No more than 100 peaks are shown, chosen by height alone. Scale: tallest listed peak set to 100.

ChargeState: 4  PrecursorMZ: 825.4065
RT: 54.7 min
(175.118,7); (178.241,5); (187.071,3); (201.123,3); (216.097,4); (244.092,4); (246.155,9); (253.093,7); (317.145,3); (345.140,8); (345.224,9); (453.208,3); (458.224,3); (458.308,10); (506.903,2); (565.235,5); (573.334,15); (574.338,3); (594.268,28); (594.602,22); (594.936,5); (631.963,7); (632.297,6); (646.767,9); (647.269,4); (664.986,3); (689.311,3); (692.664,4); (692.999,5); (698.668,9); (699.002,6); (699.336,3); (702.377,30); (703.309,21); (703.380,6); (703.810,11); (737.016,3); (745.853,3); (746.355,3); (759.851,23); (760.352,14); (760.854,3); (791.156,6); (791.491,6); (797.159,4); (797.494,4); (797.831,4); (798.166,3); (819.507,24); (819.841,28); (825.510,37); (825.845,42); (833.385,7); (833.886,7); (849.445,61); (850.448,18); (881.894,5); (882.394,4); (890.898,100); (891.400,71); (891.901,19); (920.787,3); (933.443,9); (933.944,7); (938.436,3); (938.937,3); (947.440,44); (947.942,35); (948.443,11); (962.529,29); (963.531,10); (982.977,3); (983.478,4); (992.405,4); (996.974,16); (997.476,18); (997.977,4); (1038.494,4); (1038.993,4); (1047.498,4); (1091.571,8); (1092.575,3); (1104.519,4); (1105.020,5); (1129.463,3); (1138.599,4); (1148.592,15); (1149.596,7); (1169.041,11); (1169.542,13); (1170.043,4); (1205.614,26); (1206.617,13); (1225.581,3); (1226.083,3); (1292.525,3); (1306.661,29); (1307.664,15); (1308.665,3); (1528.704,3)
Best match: HDSISEEGHHYLIFDLVTGGELFEDIVAR
Match confidence: 0.99
Mods: none
Formula: C148H220N38O48
Calculated monoisotopic mass: 3297.5942 Da
Matched intensity: 81%
Bonds covered: 22 of 28
Source protein: Calcium/calmodulin-dependent protein kinase type II subunit alpha (CAMK2A, Q9UQM7)
Protein positions: 76-104
Organism: Homo sapiens
Neutral mass: 3297.597 Da
Order not fixed by the main ion series: H1-D2, S3-I4, S5-H9
Peak annotations: 175.118 (y1) | 187.071 (int. EG) | 201.123 (int. SI) | 216.097 (int. TGG) | 244.092 (int. GGE) | 246.155 (y2) | 253.093 (b2) | 345.140 (int. TGGE) | 345.224 (y3) | 453.208 (b4) | 458.308 (y4) | 506.903 (b13 3+) | 565.235 (b10 2+) | 573.334 (y5) | 574.338 (y5 13C) | 594.268 (b15 3+) | 594.602 (b15 3+ 13C) | 594.936 (b15 3+ 13C2) | 631.963 (b16 3+) | 632.297 (b16 3+ 13C) | 646.767 (b11 2+) | 647.269 (b11 2+ 13C) | 664.986 (b17 3+) | 698.668 (b18 3+) | 699.002 (b18 3+ 13C) | 699.336 (b18 3+ 13C2) | 702.377 (y6) | 703.309 (b12 2+) | 703.380 (y6 13C) | 703.810 (b12 2+ 13C) | 759.851 (b13 2+) | 760.352 (b13 2+ 13C) | 760.854 (b13 2+ 13C2) | 833.385 (b14 2+) | 833.886 (b14 2+ 13C) | 849.445 (y7) | 850.448 (y7 13C) | 881.894 (b15-H2O 2+) | 882.394 (b15-H2O 2+ 13C) | 890.898 (b15 2+) | 891.400 (b15 2+ 13C) | 891.901 (b15 2+ 13C2) | 938.436 (b16-H2O 2+) | 938.937 (b16-H2O 2+ 13C) | 947.440 (b16 2+) | 947.942 (b16 2+ 13C) | 948.443 (b16 2+ 13C2) | 962.529 (y8) | 963.531 (y8 13C) | 992.405 (b9) | 996.974 (b17 2+) | 997.476 (b17 2+ 13C) | 997.977 (b17 2+ 13C2) | 1038.494 (b18-H2O 2+) | 1038.993 (b18-H2O 2+ 13C) | 1047.498 (b18 2+) | 1091.571 (y9) | 1092.575 (y9 13C) | 1104.519 (b20 2+) | 1105.020 (b20 2+ 13C) | 1129.463 (b10) | 1148.592 (y10) | 1149.596 (y10 13C) | 1169.041 (b21 2+) | 1169.542 (b21 2+ 13C) | 1170.043 (b21 2+ 13C2) | 1205.614 (y11) | 1206.617 (y11 13C) | 1225.581 (b22 2+) | 1226.083 (b22 2+ 13C) | 1292.525 (b11) | 1306.661 (y12) | 1307.664 (y12 13C) | 1308.665 (y12 13C2)

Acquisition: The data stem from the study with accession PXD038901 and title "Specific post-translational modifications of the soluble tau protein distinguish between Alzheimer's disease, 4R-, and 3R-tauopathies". Origin (species): Homo sapiens. The sample: material: post mortem brain cortex. Digestion protease: trypsin. The instrument in this experiment was Orbitrap Fusion Lumos; ions were fragmented by HCD.